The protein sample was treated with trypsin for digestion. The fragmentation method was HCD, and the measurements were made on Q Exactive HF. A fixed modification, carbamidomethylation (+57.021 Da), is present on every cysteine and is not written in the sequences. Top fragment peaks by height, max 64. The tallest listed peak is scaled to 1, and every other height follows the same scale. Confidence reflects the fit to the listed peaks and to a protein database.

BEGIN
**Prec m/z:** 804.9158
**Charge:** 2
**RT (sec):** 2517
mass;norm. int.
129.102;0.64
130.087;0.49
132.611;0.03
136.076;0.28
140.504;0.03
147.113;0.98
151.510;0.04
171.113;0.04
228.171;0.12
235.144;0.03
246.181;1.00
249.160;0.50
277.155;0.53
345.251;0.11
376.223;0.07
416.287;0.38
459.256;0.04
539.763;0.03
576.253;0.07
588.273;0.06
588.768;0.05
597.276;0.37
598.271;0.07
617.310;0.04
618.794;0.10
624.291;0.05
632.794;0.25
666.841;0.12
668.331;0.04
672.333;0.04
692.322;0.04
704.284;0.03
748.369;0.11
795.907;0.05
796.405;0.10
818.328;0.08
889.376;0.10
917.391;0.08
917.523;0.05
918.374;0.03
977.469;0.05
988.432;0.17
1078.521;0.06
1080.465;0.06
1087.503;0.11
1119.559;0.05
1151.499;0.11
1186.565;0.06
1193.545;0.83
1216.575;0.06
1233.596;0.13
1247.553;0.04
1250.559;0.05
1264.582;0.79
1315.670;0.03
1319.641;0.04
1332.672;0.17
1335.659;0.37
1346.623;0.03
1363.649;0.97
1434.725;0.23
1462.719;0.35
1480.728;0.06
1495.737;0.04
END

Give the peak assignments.
y1 +K 147.11 | y2 +V 246.18 | y3 +V 345.25 | y4 +A 416.29 | y8^2 459.26 | y10 +SD 1119.56 | y11^2 +N 617.31 | y12 +V 1332.67 | y12^2 666.84 | y13 +Y 1495.74 | y13^2 748.37 | b2 +IY 277.16 | b3 +V 376.22 | b6 +NSD 692.32 | b8 +RE 977.47 | b9 +T 1078.52 | b9^2 539.76 | b10 +D 1193.55 | b10^2 597.28 | b11 +A 1264.58 | b11^2 632.79 | b12 +V 1363.65 | b13 +V 1462.72 | y1-18 129.10 | y1-17 130.09 | y2-18 228.17 | y11-17 1216.58 | b10-18^2 588.27 | b10-17^2 588.77 | b11-17 1247.55 | b12-17 1346.62 | a2 249.16 | a12 1335.66 | a13 1434.73 | precursor-18^2 795.91 | precursor-17^2 796.41 | internal AV 171.11 | Y immonium 136.08

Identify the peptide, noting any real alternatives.
IYVNSDRETDAVVK - 0.99

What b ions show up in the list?
b2, b3, b6, b8, b9, b10, b11, b12 and b13.